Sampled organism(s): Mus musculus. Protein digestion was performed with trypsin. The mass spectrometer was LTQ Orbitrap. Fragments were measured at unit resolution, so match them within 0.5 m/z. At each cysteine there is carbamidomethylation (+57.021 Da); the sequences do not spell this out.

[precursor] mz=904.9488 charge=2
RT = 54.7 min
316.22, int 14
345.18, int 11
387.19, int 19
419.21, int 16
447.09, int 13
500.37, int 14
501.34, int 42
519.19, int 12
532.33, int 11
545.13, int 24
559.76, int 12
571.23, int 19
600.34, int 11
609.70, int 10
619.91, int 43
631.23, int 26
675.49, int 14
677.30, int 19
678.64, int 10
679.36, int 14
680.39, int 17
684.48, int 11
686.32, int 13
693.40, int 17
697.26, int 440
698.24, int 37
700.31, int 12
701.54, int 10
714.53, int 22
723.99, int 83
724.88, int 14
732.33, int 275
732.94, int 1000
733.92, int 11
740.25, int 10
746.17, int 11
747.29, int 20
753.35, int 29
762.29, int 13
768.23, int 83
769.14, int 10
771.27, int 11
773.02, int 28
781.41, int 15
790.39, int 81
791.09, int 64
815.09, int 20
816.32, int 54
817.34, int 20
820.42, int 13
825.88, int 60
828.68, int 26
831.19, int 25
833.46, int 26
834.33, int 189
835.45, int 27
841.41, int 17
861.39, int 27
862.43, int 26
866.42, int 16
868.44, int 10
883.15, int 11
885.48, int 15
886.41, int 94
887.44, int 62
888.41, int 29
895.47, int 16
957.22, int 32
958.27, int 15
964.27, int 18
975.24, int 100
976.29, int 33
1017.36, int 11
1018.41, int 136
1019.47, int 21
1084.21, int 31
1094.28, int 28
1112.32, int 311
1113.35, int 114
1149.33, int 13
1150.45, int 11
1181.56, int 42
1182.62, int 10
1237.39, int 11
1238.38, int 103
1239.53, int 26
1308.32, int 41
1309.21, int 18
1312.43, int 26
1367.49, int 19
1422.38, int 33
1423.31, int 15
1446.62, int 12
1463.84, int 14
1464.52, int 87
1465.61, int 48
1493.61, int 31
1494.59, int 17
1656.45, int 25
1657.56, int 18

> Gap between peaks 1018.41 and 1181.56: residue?
The spacing comes out at 163.15. That corresponds to tyrosine (Y), residue mass 163.06.

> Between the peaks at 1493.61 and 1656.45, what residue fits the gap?
The gap comes to 162.84. The residue that fits is tyrosine (Y), residue mass 163.06.

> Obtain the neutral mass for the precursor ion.
In daltons, 1807.883, from (m/z − 1.00728) × 2.

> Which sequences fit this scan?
{"SAADPEGYLAHPVNAYK(+6.02)": "99%"}

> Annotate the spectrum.
732.94 y13^2, 697.26 y6, 1112.32 b11, 834.33 y7, 1018.41 y9, 1113.35 b11+i, 1238.38 y11, 975.24 b10, 886.41 b9-18, 1464.52 y13, 723.99 y13-18^2, 790.39 y14^2, 791.09 b8, 887.44 b9-18+i, 825.88 y15^2, 816.32 y7-18, 619.91 y11^2, 1181.56 y10, 1308.32 b13, 698.24 y6+i, 976.29 b10+i, 1422.38 b14, 957.22 b10-18, 1493.61 b15, 1094.28 b11-18, 773.02 b8-18, 835.45 y7+i, 861.39 y16^2, 1239.53 y11+i, 1656.45 b16, 1019.47 y9+i, 1657.56 b16+i, 1309.21 b13+i, 1494.59 b15+i, 1423.31 b14+i, 958.27 b10-18+i, 1182.62 y10+i

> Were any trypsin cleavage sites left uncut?
Missed sites: 0.

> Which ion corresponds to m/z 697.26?
The signal at m/z 697.26 is annotated y6: the last 6 residues (PVNAYK), charge 1+.